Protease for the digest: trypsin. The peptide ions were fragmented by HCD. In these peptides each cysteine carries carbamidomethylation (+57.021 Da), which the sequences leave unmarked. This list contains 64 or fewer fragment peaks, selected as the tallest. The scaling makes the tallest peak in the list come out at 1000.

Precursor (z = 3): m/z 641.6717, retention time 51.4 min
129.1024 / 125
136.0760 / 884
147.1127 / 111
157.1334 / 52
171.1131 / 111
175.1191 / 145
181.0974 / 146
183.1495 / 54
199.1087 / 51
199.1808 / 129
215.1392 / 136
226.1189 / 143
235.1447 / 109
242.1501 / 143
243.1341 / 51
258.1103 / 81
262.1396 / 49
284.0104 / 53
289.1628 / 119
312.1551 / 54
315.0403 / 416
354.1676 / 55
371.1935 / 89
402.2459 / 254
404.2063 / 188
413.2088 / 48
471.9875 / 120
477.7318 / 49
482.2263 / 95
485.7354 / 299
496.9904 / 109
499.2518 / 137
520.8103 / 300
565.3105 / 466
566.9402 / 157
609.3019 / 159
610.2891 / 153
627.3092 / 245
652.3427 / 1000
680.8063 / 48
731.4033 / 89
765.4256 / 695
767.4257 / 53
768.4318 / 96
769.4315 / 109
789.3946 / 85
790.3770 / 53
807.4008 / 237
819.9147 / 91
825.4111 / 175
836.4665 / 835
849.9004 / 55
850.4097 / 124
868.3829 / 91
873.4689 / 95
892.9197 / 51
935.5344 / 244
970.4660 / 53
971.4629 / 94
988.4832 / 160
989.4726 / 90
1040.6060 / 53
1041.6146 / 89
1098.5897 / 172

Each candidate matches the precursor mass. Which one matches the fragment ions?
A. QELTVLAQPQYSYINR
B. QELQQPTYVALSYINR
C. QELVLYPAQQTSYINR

B, QELQQPTYVALSYINR. Matched b and y ions by option: 7 for A, 15 for B and 7 for C.

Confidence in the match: secure
Assigned peaks: imm. Y at 136.08; VA internal at 171.11; y1 at 175.12; PT-H2O internal at 181.10; PT internal at 199.11; EL-CO internal at 215.14; QP internal at 226.12; LQ internal at 242.15; EL internal at 243.13; b2 at 258.11; y2 at 289.16; b3-NH3 at 354.17; b3 at 371.19; y3 at 402.25; b4-NH3 at 482.23; b4 at 499.25; y4 at 565.31; b5-H2O at 609.30; b5-NH3 at 610.29; b5 at 627.31; y5 at 652.34; y6 at 765.43; b7-H2O at 807.40; b7 at 825.41; y7 at 836.47; y8 at 935.53; b8-H2O at 970.47; b8 at 988.48; y9 at 1098.59